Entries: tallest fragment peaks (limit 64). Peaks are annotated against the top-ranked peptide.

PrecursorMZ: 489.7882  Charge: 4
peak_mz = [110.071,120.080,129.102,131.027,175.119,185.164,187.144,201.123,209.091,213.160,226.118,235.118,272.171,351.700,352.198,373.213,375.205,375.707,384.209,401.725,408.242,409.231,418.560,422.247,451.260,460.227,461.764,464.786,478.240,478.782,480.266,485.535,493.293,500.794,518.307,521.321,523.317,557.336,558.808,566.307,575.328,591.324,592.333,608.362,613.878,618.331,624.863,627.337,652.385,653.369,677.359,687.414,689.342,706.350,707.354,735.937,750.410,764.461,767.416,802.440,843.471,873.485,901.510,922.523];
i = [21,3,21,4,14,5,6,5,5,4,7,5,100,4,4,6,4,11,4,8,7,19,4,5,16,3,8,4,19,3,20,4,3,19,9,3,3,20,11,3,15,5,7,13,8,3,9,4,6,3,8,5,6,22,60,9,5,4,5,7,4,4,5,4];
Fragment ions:
| m/z | ion |
|---|---|
| 110.071 | immonium H |
| 120.080 | immonium F |
| 175.119 | y1 |
| 226.118 | b2-H2O |
| 373.213 | y6++ |
| 401.725 | y7++ |
| 409.231 | y3 |
| 451.260 | y8++ |
| 478.782 | b8++ |
| 480.266 | y4 |
| 485.535 | p-NH3++++ |
| 500.794 | y9++ |
| 557.336 | y10++ |
| 608.362 | y5 |
| 613.878 | y11++ |
| 687.414 | y12++ |
| 735.937 | y13++ |
| 802.440 | y7 |
| 843.471 | b7 |
| 901.510 | y8 |
Best hit: DKNKPFLLVVGHKAPHR - 0.98
Monoisotopic mass: 1955.1217 Da; Precursor mass error: +1.0 ppm; Bonds covered: 12 of 16; Protein match: Sulfatase (Amuc_1074, B2UR15); Residues: 191-207; Species: Akkermansia muciniphila; Residues whose order the peaks leave open: D1-K4, P15-H16

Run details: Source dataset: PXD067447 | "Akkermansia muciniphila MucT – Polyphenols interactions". The sample was obtained from Akkermansia muciniphila ATCC BAA-835. Conditions of this sample: strain: MucT (ATCC BAA-835); material: cells; medium: basal medium; treatment: vehicle control; time: 21 h. For digestion, trypsin was used. Measured on Orbitrap Exploris 480 (HCD).